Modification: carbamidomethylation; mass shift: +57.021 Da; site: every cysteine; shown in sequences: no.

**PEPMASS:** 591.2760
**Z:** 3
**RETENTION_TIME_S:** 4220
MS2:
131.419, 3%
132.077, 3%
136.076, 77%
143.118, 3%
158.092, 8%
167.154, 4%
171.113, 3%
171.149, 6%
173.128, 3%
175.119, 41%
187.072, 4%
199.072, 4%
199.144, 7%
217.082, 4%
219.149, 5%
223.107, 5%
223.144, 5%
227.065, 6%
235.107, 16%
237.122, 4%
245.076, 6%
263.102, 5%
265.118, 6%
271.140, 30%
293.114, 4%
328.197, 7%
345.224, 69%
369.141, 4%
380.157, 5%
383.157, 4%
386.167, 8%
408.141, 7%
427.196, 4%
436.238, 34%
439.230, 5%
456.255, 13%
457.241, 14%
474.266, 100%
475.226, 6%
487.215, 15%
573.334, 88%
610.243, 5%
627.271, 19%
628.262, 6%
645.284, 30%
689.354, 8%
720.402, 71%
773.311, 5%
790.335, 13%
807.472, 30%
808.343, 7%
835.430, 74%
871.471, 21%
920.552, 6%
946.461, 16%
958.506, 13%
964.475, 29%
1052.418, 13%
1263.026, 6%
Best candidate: (fo)-NKDTGTYEDFVEGLR
Probability: 0.85
Alternative assignments: other [0.15]
Modifications: formylation on the N-terminus; Chemical formula: C76H114N20O29; Mass error: +0.1 ppm; Explained intensity: 81%; Bonds covered: 11 of 14; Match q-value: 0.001; Taxon: Mus musculus; Measured neutral mass: 1770.806 Da; Order not fixed by the main ion series: N1-K2, G5-T6, G13-L14
Ion assignments: 136.076 = b(2)++; 143.118 = GL-CO internal; 158.092 = y(1)-NH3; 171.113 = GL internal; 175.119 = y(1); 187.072 = EG internal; 199.072 = DT-H2O internal; 217.082 = DT internal; 227.065 = ED-H2O internal; 235.107 = b(4)-H2O++; 237.122 = TY-CO internal; 245.076 = ED internal; 263.102 = DF internal; 265.118 = TY internal; 271.140 = b(2); 293.114 = YE internal; 328.197 = y(3)-NH3; 345.224 = y(3); 369.141 = b(3)-NH3; 386.167 = b(3); 408.141 = YED internal; 456.255 = y(4)-H2O; 457.241 = y(4)-NH3; 474.266 = y(4); 487.215 = b(4); 573.334 = y(5); 627.271 = b(6)-H2O; 628.262 = b(6)-NH3; 645.284 = b(6); 720.402 = y(6); 790.335 = b(7)-H2O; 808.343 = b(7); 835.430 = y(7); 946.461 = y(8)-H2O; 964.475 = y(8); 1052.418 = b(9)

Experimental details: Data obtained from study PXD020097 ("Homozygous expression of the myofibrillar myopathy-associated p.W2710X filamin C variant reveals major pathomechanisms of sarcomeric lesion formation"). The sample was prepared from Mus musculus. The study examines homozygous knock-in mice carrying the myofibrillar myopathy-associated filamin C p.W2711X truncation to uncover mechanisms of sarcomeric lesion formation. Type I and type II fibers were laser-microdissected from soleus muscle of homozygous and wild-type mice and compared by label-free spectral-counting proteomics. Sample details: material: soleus muscle fiber sarcoplasm, laser-microdissected; extract: tryptic digest. The digest was prepared with trypsin. Instrument = Q Exactive.